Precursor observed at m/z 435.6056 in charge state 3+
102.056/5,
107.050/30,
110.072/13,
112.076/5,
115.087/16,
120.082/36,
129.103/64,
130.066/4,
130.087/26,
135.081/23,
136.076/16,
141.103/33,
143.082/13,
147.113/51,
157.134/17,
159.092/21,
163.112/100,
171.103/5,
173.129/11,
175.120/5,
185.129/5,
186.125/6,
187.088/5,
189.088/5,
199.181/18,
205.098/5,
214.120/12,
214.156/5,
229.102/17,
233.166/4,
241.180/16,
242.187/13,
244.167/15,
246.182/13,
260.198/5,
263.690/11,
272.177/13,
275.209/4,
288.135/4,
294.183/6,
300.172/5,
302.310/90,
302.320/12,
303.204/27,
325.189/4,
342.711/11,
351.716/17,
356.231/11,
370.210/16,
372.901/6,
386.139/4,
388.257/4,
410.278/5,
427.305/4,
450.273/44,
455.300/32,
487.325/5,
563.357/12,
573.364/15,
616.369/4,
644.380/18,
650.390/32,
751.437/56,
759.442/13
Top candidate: LKNVVTSIFGVK, high, 99%
PTMs: none | Chemical formula: C61H105N15O16 | Precursor mass error: +6.6 ppm | Intensity explained: 38% | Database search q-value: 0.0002 | Protein: Isoleucine--tRNA ligase, cytoplasmic (IARS1, A0AAA9TK25) | Protein's organism: Bos taurus | Observed mass: 1303.795 Da | Residues whose order the peaks leave open: L1-K2
Fragment ions: 120.082 F immonium, 129.103 y1-H2O, 130.087 y1-NH3, 147.113 y1, 242.187 b2, 246.182 y2, 303.204 y3, 356.231 b3, 427.305 a4, 450.273 y4, 455.300 b4, 563.357 y5, 650.390 y6, 751.437 y7

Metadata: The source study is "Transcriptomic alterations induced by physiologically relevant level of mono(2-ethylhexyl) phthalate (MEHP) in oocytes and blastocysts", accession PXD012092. Sample from Bos taurus. Protease for the digest: trypsin. What were the spectra measured on? Q Exactive.